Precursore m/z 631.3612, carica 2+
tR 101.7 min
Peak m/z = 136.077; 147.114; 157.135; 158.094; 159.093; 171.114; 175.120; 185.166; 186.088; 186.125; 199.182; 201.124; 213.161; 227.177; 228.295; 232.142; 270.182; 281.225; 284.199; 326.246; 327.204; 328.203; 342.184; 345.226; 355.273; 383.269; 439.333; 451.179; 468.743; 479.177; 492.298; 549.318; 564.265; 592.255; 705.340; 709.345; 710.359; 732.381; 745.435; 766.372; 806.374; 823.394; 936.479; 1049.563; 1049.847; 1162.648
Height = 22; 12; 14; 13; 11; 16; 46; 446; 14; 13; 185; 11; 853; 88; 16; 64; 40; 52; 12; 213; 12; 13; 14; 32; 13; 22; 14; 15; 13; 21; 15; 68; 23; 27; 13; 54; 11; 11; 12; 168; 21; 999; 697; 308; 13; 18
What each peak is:
ion	m/z
y1	175.120
y2	232.142
y3	345.226
y4	492.298
y5	549.318
y6	709.345
y7	766.372
y8	823.394
y9	936.479
y9++	468.743
y10	1049.563
y11	1162.648
b2	213.161
b3	326.246
b4	439.333
y1-NH3	158.094
y3-NH3	328.203
y8-NH3	806.374
a2	185.166
internal-LG	171.114
internal-LI-CO	199.182
internal-LI	227.177
internal-ILG	284.199
Best candidate: VLILGGC[+57.0215]GFIGR
Confidence: 0.99
Elemental formula: C57H96N16O14S | Calculated monoisotopic mass: 1260.7013 Da | Mass error: +5.2 ppm | Intensity explained: 91% | Bonds covered: 11 of 11 | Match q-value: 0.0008 | Source protein: UDP-galactose 4-epimerase (692916, Q2F5U7) | Location: 13-24 | Observed mass: 1260.708 Da | Order taken from the database: none

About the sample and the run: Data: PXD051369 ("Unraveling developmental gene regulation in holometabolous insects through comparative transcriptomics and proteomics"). The sample was obtained from Bombyx mori. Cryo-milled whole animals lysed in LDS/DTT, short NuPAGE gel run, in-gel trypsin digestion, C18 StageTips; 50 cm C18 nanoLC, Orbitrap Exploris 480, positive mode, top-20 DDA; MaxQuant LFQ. Sample conditions: material: whole animal; time: egg, freshly laid (white); stage: egg. Enzyme: trypsin. Mass spectrometer: Orbitrap Exploris 480. Fragmentation method: HCD.